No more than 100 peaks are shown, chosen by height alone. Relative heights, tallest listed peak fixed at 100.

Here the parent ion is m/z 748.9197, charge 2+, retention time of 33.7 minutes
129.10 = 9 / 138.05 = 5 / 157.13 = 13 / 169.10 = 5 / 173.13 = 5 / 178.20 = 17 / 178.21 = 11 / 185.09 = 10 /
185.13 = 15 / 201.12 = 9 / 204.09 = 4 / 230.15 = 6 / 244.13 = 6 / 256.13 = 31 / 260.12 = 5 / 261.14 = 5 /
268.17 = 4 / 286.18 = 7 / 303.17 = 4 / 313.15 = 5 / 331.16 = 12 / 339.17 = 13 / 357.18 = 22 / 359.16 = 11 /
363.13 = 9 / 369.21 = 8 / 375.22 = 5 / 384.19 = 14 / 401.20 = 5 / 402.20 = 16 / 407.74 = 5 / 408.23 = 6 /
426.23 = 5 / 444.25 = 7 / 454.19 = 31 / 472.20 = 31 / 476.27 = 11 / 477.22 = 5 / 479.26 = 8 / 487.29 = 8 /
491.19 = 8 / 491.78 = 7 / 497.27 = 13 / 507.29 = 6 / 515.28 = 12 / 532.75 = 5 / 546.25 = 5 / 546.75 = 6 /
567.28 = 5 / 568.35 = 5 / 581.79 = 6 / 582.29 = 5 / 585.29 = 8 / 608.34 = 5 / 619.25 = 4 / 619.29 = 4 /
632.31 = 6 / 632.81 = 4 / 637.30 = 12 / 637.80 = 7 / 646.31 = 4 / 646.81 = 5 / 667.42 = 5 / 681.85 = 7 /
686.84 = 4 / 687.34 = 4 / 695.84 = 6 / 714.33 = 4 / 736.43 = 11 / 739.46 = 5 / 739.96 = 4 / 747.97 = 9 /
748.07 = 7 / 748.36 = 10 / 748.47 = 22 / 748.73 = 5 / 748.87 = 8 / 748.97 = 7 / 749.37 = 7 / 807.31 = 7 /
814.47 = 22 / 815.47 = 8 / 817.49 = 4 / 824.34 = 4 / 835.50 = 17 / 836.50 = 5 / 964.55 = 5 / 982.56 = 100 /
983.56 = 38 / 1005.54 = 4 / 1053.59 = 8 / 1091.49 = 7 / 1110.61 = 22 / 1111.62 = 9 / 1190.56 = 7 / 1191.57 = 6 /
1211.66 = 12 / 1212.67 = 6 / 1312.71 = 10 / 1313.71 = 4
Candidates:
- AITTGAPAPAAVTKVE - high, 99%
Molecular formula: C66H113N17O22 | Monoisotopic mass: 1495.8246 Da | Mass error: +0.2 ppm | Observed mass: 1495.825 Da | Order not shown by the fragments: A1-I2, P7-A8, P9-V12, K14-E16
Interpreted peaks:
a2: 157.13
b2: 185.13
internal-TTG: 260.12
b3-H2O: 268.17
b3: 286.18
internal-TTGA: 331.16
b4-H2O: 369.21
y3: 375.22
y8^2: 407.74
internal-PAPAA: 408.23
b5-H2O: 426.23
b5: 444.25
y4: 476.27
a6: 487.29
y10^2: 491.78
b6-H2O: 497.27
internal-PAPAAV: 507.29
b6: 515.28
internal-PAAVTK: 568.35
y8: 814.47
y8 13C: 815.47
y10-H2O: 964.55
y10: 982.56
y10 13C: 983.56
y11: 1053.59
y12: 1110.61
y12 13C: 1111.62
y13: 1211.66
y13 13C: 1212.67
y14: 1312.71
y14 13C: 1313.71

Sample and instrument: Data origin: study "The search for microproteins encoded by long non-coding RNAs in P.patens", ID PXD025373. Taxon: Physcomitrium patens. These peptides were analyzed without prior protease digestion. Spectra from Q Exactive HF, fragmentation method HCD.